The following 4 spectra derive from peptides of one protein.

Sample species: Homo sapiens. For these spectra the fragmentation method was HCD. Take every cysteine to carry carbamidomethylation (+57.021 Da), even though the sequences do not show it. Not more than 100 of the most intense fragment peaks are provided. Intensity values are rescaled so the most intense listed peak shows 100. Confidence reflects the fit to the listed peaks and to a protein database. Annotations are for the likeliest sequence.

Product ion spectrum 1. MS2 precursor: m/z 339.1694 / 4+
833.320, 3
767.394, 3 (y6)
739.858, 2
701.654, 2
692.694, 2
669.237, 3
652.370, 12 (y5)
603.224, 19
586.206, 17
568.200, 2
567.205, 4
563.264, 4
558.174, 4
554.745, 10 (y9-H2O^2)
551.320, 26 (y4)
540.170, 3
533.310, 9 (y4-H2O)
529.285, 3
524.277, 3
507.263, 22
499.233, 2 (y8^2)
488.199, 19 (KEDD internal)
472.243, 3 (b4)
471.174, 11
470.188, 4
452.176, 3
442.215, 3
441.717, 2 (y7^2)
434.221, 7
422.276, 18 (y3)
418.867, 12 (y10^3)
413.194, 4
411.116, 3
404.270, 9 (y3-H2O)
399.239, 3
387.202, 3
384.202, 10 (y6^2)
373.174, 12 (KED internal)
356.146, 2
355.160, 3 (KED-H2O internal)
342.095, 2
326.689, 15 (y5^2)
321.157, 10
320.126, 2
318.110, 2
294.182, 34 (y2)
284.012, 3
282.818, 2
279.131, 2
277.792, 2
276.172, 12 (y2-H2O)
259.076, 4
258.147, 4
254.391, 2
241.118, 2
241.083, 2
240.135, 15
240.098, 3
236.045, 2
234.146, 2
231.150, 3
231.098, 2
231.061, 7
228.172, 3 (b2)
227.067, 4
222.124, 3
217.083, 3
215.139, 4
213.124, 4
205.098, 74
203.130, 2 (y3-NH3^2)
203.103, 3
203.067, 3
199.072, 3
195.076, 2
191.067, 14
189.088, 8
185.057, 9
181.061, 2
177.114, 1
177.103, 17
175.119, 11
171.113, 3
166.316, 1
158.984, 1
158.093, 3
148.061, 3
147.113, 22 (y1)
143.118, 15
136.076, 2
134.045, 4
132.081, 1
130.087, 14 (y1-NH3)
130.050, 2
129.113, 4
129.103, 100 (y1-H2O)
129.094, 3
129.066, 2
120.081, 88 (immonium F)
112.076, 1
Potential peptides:
1. VKEDDDTEKFK: near certain, 99%

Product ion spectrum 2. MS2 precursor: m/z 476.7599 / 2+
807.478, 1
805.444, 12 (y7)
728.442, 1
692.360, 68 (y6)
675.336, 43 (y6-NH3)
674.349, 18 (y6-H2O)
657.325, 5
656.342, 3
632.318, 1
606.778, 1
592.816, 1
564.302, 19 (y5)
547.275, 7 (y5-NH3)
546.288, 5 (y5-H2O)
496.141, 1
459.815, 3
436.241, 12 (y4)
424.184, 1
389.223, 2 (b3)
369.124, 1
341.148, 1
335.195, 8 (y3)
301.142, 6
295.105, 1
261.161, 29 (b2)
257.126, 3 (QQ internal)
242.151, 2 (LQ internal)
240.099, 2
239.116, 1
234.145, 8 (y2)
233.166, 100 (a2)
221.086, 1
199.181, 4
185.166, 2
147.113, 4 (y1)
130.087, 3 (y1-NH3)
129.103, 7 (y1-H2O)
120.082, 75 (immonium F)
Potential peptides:
1. FLQQTTSK: near certain, 99%

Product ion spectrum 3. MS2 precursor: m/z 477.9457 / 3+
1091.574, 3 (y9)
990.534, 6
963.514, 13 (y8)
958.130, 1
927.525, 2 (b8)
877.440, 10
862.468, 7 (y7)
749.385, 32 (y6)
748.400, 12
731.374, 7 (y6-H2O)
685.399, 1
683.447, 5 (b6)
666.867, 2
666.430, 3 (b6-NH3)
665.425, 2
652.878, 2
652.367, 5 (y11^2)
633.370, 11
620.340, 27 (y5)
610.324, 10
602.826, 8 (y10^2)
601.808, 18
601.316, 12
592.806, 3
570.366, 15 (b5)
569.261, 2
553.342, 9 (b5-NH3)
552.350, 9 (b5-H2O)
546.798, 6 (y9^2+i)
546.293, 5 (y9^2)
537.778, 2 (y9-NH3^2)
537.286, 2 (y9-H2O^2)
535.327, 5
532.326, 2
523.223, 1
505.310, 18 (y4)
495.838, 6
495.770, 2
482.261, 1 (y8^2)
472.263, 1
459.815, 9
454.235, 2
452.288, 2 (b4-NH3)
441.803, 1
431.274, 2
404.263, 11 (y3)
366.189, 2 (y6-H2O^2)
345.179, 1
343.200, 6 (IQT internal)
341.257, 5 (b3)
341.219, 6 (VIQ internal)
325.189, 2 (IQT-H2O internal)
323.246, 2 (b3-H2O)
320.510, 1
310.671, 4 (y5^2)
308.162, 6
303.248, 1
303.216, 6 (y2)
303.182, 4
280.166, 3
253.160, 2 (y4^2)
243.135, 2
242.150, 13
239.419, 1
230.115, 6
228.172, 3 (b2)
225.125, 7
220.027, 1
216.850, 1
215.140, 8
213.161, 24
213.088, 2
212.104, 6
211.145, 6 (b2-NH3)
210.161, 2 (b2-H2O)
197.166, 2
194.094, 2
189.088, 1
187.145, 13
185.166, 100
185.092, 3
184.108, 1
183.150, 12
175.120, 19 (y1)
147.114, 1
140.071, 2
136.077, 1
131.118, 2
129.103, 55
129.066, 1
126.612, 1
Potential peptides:
1. KVIQTLEDTTKR: near certain, 99%

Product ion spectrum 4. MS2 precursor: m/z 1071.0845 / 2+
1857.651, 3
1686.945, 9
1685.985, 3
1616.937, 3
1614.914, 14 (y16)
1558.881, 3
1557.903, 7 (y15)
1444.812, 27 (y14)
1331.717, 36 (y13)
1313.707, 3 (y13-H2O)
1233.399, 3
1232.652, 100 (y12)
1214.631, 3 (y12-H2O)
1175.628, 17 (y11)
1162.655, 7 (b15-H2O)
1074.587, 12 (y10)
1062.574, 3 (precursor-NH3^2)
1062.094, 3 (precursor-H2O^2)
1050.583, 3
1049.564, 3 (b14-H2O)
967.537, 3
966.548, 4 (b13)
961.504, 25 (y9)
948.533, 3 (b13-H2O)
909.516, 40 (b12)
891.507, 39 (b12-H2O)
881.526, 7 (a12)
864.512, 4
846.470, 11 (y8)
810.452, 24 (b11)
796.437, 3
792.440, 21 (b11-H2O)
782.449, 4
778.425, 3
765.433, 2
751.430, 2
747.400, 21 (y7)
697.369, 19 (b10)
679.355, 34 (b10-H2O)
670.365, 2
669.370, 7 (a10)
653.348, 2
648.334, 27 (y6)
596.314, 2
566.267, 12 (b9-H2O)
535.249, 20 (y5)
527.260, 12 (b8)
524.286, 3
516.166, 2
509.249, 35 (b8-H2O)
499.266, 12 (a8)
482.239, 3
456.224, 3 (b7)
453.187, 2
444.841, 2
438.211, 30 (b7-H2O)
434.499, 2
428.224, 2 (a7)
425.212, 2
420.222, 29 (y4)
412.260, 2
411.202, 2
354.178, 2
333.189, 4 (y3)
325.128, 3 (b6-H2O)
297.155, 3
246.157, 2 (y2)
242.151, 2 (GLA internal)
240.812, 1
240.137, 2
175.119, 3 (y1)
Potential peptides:
1. GGGGGGLAGLLVGTLDVVLDSSAR: near certain, 99%

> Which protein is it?
TBC1 domain family member 9 (TBC1D9, Q6ZT07).

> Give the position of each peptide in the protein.
GGGGGGLAGLLVGTLDVVLDSSAR (36-59), VKEDDDTEKFK (132-142), FLQQTTSK (398-405), KVIQTLEDTTKR (799-810).

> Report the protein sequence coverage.
Of 1266 residues, they cover 55 (4%).